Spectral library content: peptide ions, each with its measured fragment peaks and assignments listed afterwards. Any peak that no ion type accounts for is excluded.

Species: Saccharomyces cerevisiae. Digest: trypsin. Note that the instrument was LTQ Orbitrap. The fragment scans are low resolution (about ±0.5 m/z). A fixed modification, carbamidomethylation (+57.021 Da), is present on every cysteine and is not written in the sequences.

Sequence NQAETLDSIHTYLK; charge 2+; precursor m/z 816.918
243.2	16	b2+ or y2-NH3+
314.3	16	b3+
423.3	18	y3+
443.2	25	b4+
524.3	28	y4+
639.3	19	b6-H2O+
643.4	15	y5-H2O+
657.4	14	b6+
661.3	74	y5+
696.0	48	y12++
772.4	31	b7+
774.5	27	y6+
807.9	100	parent-H2O++
861.6	74	y7+
862.6	18	y7+ isotope
976.5	99	y8+
977.5	31	y8+ isotope
1089.7	46	y9+
1109.5	38	b10+
1190.7	96	y10+
1191.5	25	y10+ isotope
1210.5	36	b11+
1301.7	15	y11-H2O+
1319.7	55	y11+
1390.7	73	y12+
1391.8	26	y12+ isotope
1486.8	23	b13+
Estimated probability: 99%